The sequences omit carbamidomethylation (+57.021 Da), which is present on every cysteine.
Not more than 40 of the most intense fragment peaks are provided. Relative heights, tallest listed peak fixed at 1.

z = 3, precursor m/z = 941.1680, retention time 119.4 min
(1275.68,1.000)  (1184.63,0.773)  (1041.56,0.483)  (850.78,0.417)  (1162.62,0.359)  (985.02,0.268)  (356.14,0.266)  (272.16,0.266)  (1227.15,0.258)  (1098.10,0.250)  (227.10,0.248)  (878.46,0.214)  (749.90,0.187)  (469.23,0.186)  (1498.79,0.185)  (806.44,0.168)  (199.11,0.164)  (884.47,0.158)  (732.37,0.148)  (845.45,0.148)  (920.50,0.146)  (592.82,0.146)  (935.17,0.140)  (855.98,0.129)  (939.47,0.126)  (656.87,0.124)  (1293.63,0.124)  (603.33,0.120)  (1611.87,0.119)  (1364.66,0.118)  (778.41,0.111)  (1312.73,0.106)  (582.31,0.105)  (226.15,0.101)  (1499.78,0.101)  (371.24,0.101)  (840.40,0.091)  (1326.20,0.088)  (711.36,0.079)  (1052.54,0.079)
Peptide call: GLTPEEILEEVLGEKPEILETMPVR
Conf.: 99%
Modifications: none | Calculated monoisotopic mass: 2820.4831 Da | Precursor error: -0.3 ppm | Matched intensity: 89% | Bond coverage: 17 of 24 | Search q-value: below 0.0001 | Protein match: 33 kDa chaperonin (hslO, P37565) | Residues: 208-232 | Precursor neutral mass: 2820.482 Da | Order taken from the database: G1-L2, G13-E14, P16-I18, T21-M22, P23-R25
Ion assignments: 199.11 is int. TP; 226.15 is int. KP; 227.10 is int. PE; 272.16 is b3; 356.14 is int. PEE; 371.24 is y3; 469.23 is int. PEEI; 582.31 is int. PEEIL; 592.82 is y10++; 603.33 is y5; 656.87 is y11++; 711.36 is int. PEEILE; 732.37 is y6; 749.90 is y13++; 806.44 is y14++; 845.45 is y7; 850.78 is y22+++; 855.98 is y15++; 884.47 is y23+++; 920.50 is y16++; 935.17 is parent-H2O+++; 985.02 is y17++; 1041.56 is y18++; 1098.10 is y19++; 1162.62 is y20++; 1184.63 is y10; 1227.15 is y21++; 1275.68 is y22++; 1312.73 is y11; 1326.20 is y23++; 1498.79 is y13; 1611.87 is y14

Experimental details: The study covers Escherichia coli and Bacillus subtilis subsp. subtilis 6051-HGW. Experimental condition: strain: ATCC 6051; material: cells; medium: Bacillus minimal medium with glucose; treatment: glucose-2-13C labeling; dose: 0% 13C2 glucose (natural abundance). The protease here was trypsin. Mass spectrometer: Q Exactive Plus. Fragmentation method: HCD.